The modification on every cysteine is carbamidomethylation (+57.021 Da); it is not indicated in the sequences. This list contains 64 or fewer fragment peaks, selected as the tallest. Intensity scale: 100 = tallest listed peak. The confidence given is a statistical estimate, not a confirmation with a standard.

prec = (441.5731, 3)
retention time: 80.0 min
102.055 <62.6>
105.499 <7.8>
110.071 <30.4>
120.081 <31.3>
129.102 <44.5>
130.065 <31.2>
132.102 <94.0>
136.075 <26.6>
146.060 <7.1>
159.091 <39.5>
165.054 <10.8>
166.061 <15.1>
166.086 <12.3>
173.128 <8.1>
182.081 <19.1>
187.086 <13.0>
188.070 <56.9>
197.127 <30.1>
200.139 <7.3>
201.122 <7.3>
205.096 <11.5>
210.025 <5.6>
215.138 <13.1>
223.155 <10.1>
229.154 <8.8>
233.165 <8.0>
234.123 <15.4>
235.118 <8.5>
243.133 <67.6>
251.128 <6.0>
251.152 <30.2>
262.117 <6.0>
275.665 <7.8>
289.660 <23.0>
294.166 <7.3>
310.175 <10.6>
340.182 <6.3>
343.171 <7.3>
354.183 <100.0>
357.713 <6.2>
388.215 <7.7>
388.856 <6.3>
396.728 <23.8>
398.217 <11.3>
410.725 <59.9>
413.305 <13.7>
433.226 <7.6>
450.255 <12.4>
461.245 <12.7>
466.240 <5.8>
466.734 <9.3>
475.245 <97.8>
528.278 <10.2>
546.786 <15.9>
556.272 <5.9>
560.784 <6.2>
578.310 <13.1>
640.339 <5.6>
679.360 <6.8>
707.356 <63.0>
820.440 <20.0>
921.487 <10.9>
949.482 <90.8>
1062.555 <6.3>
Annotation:
| m/z | ion |
|---|---|
| 102.055 | E immonium |
| 110.071 | H immonium |
| 132.102 | y1 |
| 243.133 | y2-H2O |
| 289.660 | b5^2 |
| 294.166 | b2 |
| 354.183 | b6^2 |
| 410.725 | b7^2 |
| 433.226 | b4-NH3 |
| 450.255 | b4 |
| 466.240 | b8-H2O^2 |
| 466.734 | b8-NH3^2 |
| 475.245 | b8^2 |
| 578.310 | b5 |
| 679.360 | a6 |
| 707.356 | b6 |
| 820.440 | b7 |
| 921.487 | a8 |
| 949.482 | b8 |
First choice: RHGVQELEIEL
Certainty: 0.99
Other contenders: none
Molecular formula: C57H95N17O19
Calculated monoisotopic mass: 1321.6990 Da
Precursor mass error: -1.2 ppm
Explained intensity: 54%
Cleavages seen: 7 of 10
Source protein: Keratin, type I cytoskeletal 9 (KRT9, P35527)
Location: 374-384
Taxon: Homo sapiens

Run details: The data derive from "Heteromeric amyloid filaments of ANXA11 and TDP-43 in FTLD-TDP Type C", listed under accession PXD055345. The sample originates from Homo sapiens. Sample conditions: material: prefrontal cortex, sarkosyl-insoluble filament extract; clinical group: FTLD-TDP type C; extract: sarkosyl-insoluble, chymotrypsin digest; fraction: 1. enzyme=chymotrypsin. Mass spectrometer Q Exactive Plus, fragmentation HCD.